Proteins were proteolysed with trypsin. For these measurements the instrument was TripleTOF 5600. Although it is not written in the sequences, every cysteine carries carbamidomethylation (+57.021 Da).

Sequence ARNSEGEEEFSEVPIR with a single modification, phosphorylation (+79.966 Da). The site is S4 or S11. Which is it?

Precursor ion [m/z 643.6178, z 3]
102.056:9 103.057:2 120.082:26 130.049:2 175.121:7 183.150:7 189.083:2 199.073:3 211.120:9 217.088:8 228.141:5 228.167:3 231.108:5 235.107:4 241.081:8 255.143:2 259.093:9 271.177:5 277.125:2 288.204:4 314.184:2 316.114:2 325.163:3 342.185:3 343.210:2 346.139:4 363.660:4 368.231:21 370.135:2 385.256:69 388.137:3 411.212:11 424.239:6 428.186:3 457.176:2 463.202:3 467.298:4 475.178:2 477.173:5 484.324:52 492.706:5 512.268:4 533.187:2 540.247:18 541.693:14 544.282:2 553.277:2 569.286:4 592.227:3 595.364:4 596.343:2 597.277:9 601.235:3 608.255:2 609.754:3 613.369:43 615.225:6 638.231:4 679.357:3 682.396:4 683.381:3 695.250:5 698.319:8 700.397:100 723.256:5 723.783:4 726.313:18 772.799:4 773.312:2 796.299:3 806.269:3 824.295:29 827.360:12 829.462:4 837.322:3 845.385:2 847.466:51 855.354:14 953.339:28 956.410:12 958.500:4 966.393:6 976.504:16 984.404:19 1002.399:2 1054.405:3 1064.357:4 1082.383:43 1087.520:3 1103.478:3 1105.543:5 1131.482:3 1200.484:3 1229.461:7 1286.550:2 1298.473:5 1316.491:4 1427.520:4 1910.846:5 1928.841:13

The assignment to S4 agrees with y6 at 700.397, y7 at 847.466 and b9 at 1082.383, while the assignment to S11 does not. The location is S4: ARNS(ph)EGEEEFSEVPIR.

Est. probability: 0.99
Assignments: {"175.12": "y1", "288.20": "y2", "385.26": "y3", "484.32": "y4", "613.37": "y5", "700.40": "y6", "847.47": "y7", "424.24": "y7^2+", "976.50": "y8", "1105.54": "y9", "553.28": "y9^2+", "228.14": "b2", "342.19": "b3", "638.23": "b5", "695.25": "b6", "824.30": "b7", "953.34": "b8", "477.17": "b8^2+", "1082.38": "b9", "541.69": "b9^2+", "1229.46": "b10", "615.23": "b10^2+", "1316.49": "b11", "723.26": "b12^2+", "772.80": "b13^2+", "271.18": "y2-NH3", "368.23": "y3-NH3", "467.30": "y4-NH3", "595.36": "y5-H2O", "596.34": "y5-NH3", "682.40": "y6-H2O", "683.38": "y6-NH3", "829.46": "y7-H2O", "958.50": "y8-H2O", "544.28": "y9-H2O^2+", "211.12": "b2-NH3", "325.16": "b3-NH3", "411.21": "b4-H3PO4", "540.25": "b5-H3PO4", "597.28": "b6-H3PO4", "726.31": "b7-H3PO4", "806.27": "b7-H2O", "363.66": "b7-H3PO4^2+", "855.35": "b8-H3PO4", "428.19": "b8-H3PO4^2+", "984.40": "b9-H3PO4", "1064.36": "b9-H2O", "492.71": "b9-H3PO4^2+", "533.19": "b9-NH3^2+", "1131.48": "b10-H3PO4", "1298.47": "b11-H2O", "609.75": "b11-H3PO4^2+", "1427.52": "b12-H2O", "796.30": "a7", "1928.84": "prec", "235.11": "int FS", "241.08": "int EE-H2O", "259.09": "int EE", "316.11": "int EGE", "388.14": "int EEE", "102.06": "imm. E", "120.08": "imm. F"}